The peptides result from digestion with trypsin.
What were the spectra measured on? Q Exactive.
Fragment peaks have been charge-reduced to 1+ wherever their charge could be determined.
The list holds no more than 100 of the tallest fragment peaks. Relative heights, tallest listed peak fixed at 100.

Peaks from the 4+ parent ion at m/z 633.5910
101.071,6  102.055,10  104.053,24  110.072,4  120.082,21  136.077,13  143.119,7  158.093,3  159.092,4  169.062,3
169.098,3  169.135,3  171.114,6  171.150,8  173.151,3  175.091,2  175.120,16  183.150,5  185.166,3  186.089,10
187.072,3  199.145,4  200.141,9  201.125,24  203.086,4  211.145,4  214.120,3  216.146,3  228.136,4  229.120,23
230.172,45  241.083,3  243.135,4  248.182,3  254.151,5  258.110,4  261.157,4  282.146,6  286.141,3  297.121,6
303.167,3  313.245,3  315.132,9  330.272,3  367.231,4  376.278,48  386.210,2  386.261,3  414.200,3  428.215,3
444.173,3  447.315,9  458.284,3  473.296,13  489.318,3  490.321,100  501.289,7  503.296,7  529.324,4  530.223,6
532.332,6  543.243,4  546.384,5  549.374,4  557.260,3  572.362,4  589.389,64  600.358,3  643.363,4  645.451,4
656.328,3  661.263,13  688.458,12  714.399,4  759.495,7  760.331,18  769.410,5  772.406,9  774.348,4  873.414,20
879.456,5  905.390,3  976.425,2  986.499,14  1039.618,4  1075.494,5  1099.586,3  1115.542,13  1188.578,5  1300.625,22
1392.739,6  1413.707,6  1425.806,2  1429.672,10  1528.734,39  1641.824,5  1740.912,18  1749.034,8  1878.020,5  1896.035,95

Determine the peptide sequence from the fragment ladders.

The neutral mass is 2530.335 Da for the 4+ precursor at m/z 633.5910.

y series | from C-terminus | start H2O + H+ (19.018):
y1 376.278: +357.260 = K(+229.16)
y2 490.321: +114.043 = N
y3 589.389: +99.068 = V
y4 688.458: +99.069 = V
y5 759.495: +71.037 = A
Gap between the last y ion and the whole peptide (MH+): 1771.85 = an unread stretch

b fragments, read from the N-terminus, starting with one proton (1.007):
b2 229.120: +228.113 = tentatively D + L/I, or E + V, or M + P, order unknown
b3 286.141: +57.021 = G
b4 414.200: +128.059 = Q
b5 543.243: +129.043 = E
b6 656.328: +113.085 = L/I
b7 769.410: +113.082 = L/I
b 1413.707: +644.297 = an unread stretch
b 1528.734: +115.027 = D
b 1641.824: +113.090 = L/I

From b 1641.824, y 759.495 and the neutral mass: 131.03 = M

Putting the steps together: <228.113>GQELL<644.297>DLMAVVNK[TMT6plex]. This is not a full sequence. Any L could be I.

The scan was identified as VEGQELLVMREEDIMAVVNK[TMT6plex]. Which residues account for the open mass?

VE accounts for the 228.113 gap (calc. 228.111).
VMREE accounts for the 644.297 gap (calc. 644.295).
Its calculated mass is 2530.334 Da, and the precursor gives 2530.335.

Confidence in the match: secure, 99%
Matched peaks:
- immonium Q, 101.071
- immonium E, 102.055
- immonium M, 104.053
- a2, 201.125
- b2, 229.120
- intact tag, 230.172
- b3, 286.141
- int. EGQ-H2O, 297.121
- int. EGQ, 315.132
- y1, 376.278
- b4, 414.200
- int. GQEL, 428.215
- int. EGQE, 444.173
- y2-NH3, 473.296
- y2, 490.321
- int. REED, 530.223
- b5, 543.243
- y3-NH3, 572.362
- y3, 589.389
- b6, 656.328
- y4, 688.458
- y5, 759.495
- b7, 769.410
- b12, 1413.707
- b13, 1528.734
- b14, 1641.824